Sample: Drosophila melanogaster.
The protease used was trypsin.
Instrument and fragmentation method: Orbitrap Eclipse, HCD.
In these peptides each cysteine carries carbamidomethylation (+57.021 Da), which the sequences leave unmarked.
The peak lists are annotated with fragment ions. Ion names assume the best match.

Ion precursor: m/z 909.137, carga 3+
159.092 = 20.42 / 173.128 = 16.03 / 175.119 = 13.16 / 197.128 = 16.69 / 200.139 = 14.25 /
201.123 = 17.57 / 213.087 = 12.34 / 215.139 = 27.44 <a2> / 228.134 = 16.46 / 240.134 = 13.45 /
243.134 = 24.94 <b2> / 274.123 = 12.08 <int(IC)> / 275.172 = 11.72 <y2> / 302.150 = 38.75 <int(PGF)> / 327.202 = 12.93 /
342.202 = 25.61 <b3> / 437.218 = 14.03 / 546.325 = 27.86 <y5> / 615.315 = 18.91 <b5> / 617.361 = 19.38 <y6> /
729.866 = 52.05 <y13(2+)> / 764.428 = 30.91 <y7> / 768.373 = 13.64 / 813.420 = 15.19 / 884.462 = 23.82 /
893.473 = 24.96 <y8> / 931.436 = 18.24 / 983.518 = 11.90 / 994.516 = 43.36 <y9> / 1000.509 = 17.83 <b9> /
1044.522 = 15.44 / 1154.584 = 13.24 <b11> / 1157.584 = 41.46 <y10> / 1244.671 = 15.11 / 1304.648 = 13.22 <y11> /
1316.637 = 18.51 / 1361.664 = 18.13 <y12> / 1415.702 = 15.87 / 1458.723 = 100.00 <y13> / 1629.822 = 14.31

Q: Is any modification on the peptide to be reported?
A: No modification to report.

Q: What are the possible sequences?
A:
* EIVICITGNPGLPGFYTEFAGTLQK (confidence 0.98)

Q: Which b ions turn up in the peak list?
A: b2, b3, b5, b9 and b11.

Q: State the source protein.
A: Lipid droplet-associated hydrolase (sturkopf, Q9W0H3), residues 30 to 54.

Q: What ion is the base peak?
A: The m/z 1458.723 peak is y13, meaning the last 13 residues (PGFYTEFAGTLQK), charge 1+.